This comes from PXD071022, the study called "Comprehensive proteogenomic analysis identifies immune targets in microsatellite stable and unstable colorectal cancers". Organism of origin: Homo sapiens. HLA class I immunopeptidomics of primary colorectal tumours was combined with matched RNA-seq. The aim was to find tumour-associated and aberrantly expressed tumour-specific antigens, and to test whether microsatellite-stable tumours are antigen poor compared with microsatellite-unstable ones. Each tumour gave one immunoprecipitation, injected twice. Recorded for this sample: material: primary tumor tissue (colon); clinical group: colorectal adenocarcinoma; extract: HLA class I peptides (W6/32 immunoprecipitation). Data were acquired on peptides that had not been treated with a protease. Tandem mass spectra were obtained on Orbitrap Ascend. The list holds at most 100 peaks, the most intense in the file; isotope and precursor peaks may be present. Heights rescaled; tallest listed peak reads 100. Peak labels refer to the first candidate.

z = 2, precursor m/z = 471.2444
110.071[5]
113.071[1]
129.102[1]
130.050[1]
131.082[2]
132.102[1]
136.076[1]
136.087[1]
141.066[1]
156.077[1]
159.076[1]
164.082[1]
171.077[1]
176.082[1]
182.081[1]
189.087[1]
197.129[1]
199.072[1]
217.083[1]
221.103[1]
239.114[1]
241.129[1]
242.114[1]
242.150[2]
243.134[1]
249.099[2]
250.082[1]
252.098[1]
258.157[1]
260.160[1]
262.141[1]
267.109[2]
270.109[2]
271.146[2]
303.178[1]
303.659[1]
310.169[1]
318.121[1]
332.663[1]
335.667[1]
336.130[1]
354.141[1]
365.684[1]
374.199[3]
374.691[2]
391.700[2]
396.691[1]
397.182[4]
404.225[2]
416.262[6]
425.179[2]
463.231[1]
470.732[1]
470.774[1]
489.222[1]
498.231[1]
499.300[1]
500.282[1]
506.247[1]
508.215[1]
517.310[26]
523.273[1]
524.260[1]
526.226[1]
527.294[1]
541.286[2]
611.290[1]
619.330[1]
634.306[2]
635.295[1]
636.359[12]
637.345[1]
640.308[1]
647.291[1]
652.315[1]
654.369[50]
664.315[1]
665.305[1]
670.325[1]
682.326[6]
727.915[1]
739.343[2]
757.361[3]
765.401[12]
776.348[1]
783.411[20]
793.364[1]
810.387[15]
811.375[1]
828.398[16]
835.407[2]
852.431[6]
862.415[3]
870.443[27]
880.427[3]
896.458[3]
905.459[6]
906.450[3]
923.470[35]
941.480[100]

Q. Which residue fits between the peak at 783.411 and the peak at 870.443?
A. Spacing 87.032 -> serine (S), residue mass 87.032.

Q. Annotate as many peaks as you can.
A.
132.10: y1
260.16: y2
416.26: y3
517.31: y4
654.37: y5
783.41: y6
870.44: y7
159.08: b2
425.18: b4
526.23: b5
682.33: b6
810.39: b7
242.15: y2-H2O
243.13: y2-NH3
499.30: y4-H2O
500.28: y4-NH3
636.36: y5-H2O
637.35: y5-NH3
765.40: y6-H2O
852.43: y7-H2O
141.07: b2-H2O
270.11: b3-H2O
508.22: b5-H2O
664.32: b6-H2O
665.31: b6-NH3
332.66: b6-H2O^2+
793.36: b7-NH3
396.69: b7-H2O^2+
397.18: b7-NH3^2+
131.08: a2
498.23: a5
941.48: p
189.09: int SE-CO
199.07: int SE-H2O
217.08: int SE
221.10: int HT-H2O
239.11: int HT
249.10: int EH-H2O
258.16: int TR
267.11: int EH
336.13: int SEH-H2O
354.14: int SEH
523.27: int HTRQ
524.26: int EHTR
110.07: Imm-H

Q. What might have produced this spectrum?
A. ASEHTRQL (99%)

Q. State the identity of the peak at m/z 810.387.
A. m/z 810.387, ion b7, the first 7 residues (ASEHTRQ), charge 1+.

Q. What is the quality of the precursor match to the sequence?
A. The deviation from the calculated m/z of 471.2436 is +1.7 ppm.